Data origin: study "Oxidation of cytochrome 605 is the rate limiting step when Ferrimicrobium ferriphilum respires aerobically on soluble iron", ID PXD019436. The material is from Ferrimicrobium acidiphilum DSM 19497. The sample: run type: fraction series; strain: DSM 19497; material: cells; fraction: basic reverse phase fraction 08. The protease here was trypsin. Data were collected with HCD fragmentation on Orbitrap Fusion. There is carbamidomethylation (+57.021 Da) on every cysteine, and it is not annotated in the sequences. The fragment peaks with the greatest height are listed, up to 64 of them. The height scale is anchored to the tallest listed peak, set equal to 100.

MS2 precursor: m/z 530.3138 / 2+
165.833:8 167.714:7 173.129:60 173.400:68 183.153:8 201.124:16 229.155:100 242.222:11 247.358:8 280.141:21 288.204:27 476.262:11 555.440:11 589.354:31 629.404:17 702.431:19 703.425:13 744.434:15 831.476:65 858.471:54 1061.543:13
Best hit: AAHPVLLEPI
How sure: 0.99
PTMs: none; Formula: C50H82N12O13; Mass error: +0.6 ppm; Intensity explained: 37%; Bond coverage: 4 of 9; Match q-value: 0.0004; Protein: Elongation factor G (fusA2, A0A0D8FXL9); Location: 597-606; Measured neutral mass: 1058.613 Da
Fragment assignments: 229.155 -> y(2); 280.141 -> b(3); 476.262 -> b(5); 702.431 -> b(7); 831.476 -> b(8)